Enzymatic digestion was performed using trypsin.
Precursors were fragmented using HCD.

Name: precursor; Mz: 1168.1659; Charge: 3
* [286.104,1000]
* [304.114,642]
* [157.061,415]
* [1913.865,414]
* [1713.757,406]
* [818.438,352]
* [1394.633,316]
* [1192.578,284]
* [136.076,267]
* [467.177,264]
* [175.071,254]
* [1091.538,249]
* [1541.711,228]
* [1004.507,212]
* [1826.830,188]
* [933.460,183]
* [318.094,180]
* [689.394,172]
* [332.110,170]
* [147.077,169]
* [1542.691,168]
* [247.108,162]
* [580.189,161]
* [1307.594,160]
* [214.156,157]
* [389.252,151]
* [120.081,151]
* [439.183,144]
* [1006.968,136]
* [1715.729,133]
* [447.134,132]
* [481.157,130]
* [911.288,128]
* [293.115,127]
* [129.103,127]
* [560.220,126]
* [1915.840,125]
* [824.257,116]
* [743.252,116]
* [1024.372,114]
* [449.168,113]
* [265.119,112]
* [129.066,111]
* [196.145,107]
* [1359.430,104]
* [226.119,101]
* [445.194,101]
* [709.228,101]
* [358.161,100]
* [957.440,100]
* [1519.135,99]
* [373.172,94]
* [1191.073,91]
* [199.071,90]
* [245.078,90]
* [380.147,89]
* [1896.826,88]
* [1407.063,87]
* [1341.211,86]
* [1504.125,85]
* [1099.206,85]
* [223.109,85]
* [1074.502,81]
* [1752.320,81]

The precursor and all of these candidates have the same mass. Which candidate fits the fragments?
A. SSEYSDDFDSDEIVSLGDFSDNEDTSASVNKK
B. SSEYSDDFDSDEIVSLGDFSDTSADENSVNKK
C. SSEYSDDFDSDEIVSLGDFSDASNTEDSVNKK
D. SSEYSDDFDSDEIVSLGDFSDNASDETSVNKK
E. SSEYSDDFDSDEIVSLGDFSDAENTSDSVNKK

SSEYSDDFDSDEIVSLGDFSDTSADENSVNKK, labeled B.

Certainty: secure, 99%
Peak labels:
b3-18	286.104
b3	304.114
b2-18	157.061
y18	1913.865
y16	1713.757
y7	818.438
y13	1394.633
y11	1192.578
imm(Y)	136.076
b4	467.177
b2	175.071
y10	1091.538
y14	1541.711
y9	1004.507
y17	1826.830
y8	933.460
int(SDD)	318.094
y6	689.394
int(SDE)	332.110
a2	147.077
y12	1307.594
y3	389.252
imm(F)	120.081
a4	439.183
y19^2+	1006.968
int(DSDE)	447.134
int(YSDD)	481.157
int(EY)	293.115
y1-18	129.103
b4-18	449.168
int(EY-28)	265.119
b12-18	1359.430
int(SDEI)	445.194
int(DEI)	358.161
y18^2+	957.440
int(SLGD)	373.172
int(DE)	245.078
int(SEY)	380.147
y18-17	1896.826
y10-17	1074.502